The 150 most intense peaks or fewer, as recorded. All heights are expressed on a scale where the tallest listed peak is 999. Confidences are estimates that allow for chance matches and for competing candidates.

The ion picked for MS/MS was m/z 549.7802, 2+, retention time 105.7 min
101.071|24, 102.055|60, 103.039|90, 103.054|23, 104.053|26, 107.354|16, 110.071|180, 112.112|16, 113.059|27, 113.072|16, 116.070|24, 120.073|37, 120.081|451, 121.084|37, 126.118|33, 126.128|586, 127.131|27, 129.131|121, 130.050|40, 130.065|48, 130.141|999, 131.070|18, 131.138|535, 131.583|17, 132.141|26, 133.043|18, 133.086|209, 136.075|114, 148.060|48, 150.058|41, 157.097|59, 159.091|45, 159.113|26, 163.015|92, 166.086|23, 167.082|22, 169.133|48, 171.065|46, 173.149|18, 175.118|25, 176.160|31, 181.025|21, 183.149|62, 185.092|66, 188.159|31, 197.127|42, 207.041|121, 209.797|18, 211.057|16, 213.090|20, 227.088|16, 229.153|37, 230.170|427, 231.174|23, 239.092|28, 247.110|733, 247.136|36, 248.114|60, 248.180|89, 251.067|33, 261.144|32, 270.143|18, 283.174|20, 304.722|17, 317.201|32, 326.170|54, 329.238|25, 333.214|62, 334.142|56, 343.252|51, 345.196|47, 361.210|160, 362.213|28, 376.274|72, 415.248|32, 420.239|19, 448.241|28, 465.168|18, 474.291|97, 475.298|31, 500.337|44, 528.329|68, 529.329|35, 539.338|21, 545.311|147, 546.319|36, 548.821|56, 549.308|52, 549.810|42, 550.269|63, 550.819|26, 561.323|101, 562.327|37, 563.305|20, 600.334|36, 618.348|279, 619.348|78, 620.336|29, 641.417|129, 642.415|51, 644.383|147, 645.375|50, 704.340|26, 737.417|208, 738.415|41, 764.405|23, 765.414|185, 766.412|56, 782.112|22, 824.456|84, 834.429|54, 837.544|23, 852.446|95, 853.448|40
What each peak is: 150.058 (y1 +M) | 247.110 (y2 +P) | 334.142 (y3 +S) | 361.210 (b1 +[+229.1629]-M) | 474.291 (b2 +L) | 561.323 (b3 +S) | 618.348 (b4 +G) | 765.414 (b5 +F) | 852.446 (b6 +S) | 600.334 (b4-H2O) | 834.429 (b6-H2O) | 333.214 (a1) | 737.417 (a5) | 824.456 (a6) | 104.053 (imm. M) | 120.081 (imm. F) | 230.170 (cleaved tag) | 126.118 (reporter) | 126.128 (reporter) | 127.131 (reporter) | 129.131 (reporter) | 130.141 (reporter) | 131.138 (reporter) | 121.084 (imm. F 13C) | 132.141 (reporter 13C) | 231.174 (cleaved tag 13C) | 248.114 (y2 13C) | 362.213 (b1 13C) | 475.298 (b2 13C) | 562.327 (b3 13C) | 619.348 (b4 13C) | 738.415 (a5 13C) | 766.412 (b5 13C) | 853.448 (b6 13C)
Proposed peptide: [+229.1629]-MLSGFSPM
Confidence: near certain
Mods: a TMT 6/10/11-plex tag on the N-terminus
Matched intensity: 61%
Bonds covered: 7 of 7
Observed mass: 1097.546 Da
Specificity: one end was not made by the enzyme
Order taken from the database: none

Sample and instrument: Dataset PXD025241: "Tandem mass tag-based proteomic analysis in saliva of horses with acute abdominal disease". Sample from Equus caballus. Experimental condition: material: saliva; mixed conditions: acute abdominal disease and healthy horses with pooled internal standard. Enzyme: trypsin. The data come from Q Exactive Plus.